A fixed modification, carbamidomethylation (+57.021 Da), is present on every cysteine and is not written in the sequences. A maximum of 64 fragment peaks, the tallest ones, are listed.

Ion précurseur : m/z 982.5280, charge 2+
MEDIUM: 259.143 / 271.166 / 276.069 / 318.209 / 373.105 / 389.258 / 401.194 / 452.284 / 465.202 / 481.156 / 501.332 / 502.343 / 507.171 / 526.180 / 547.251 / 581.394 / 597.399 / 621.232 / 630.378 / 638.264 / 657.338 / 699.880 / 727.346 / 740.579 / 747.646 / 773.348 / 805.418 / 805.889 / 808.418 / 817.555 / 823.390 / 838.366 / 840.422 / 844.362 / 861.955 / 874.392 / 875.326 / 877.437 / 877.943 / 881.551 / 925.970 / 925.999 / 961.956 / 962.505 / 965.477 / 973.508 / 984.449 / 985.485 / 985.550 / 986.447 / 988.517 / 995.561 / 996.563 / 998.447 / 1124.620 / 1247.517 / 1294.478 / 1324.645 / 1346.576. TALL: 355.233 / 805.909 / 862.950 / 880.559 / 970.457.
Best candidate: LQLPDCIEDPVSPIVLR (90%)
Modified residues: only the fixed ones
Elemental formula: C87H146N22O27S
Mass error: -1.7 ppm
Explained intensity: 23%
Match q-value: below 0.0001
Residues whose order the peaks leave open: D5-C6, E8-D9, P10-S12, P13-R17
Assigned peaks:
597.399 y5
880.559 y8 +PVS
1124.620 y10 +ED
805.418 y14²⁺
861.955 y15²⁺ +L
925.999 y16²⁺ +Q
355.233 b3 +LQL
452.284 b4 +P
727.346 b6 +DC
840.422 b7 +I
823.390 b7-NH3
973.508 parent-H2O²⁺

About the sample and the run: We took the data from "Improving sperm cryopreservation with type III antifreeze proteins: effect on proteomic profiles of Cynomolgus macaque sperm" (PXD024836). The sample: organism: Macaca fascicularis; material: sperm. Digest: trypsin. Note that the instrument was timsTOF Pro.